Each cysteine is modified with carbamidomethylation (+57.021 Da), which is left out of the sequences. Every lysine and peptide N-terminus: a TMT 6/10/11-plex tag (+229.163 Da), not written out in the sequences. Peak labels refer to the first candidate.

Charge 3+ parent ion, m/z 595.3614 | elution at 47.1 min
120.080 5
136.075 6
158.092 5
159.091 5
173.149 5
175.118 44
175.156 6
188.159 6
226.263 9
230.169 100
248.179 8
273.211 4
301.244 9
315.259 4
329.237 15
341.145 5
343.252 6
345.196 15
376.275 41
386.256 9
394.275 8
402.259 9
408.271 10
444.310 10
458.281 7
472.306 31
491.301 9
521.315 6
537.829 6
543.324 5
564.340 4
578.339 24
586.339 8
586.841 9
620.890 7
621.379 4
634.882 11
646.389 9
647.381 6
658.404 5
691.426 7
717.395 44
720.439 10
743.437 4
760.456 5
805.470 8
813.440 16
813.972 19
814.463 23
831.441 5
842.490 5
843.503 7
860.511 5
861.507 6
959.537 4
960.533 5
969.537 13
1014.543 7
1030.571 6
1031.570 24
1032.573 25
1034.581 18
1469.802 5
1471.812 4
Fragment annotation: 175.118 -> y1 +R; 743.437 -> y6; 969.537 -> y8 +PE; 720.439 -> y10++ +LK; 345.196 -> b1 +D; 458.281 -> b2 +L; 408.271 -> b3++ +K; 521.315 -> b5++ +PE; 578.339 -> b6++ +N; 634.882 -> b7++ +I; 691.426 -> b8++ +L; 158.092 -> y1-NH3; 341.145 -> int. PEN; 230.169 -> intact tag
Best candidate: DLKPENILLDR
ID confidence: secure
Alternative assignments: none
Chemical formula: C74[13C]8H140N18[15N]2O23
Theoretical neutral mass: 1783.0609 Da
Share of listed intensity explained: 34%
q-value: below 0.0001
Order not shown by the fragments: P4-E5, L9-D10

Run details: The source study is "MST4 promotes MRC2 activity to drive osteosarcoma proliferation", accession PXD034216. The origin of the sample is Homo sapiens. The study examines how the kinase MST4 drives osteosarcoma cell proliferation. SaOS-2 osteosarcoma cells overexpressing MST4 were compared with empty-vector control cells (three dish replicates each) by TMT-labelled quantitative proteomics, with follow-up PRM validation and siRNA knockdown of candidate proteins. The sample: strain: SaOS-2; material: osteosarcoma cells; tmt mix: MST4 overexpression and empty vector control, three replicates each. The enzyme used for digestion was trypsin. Acquisition: HCD on Orbitrap Fusion.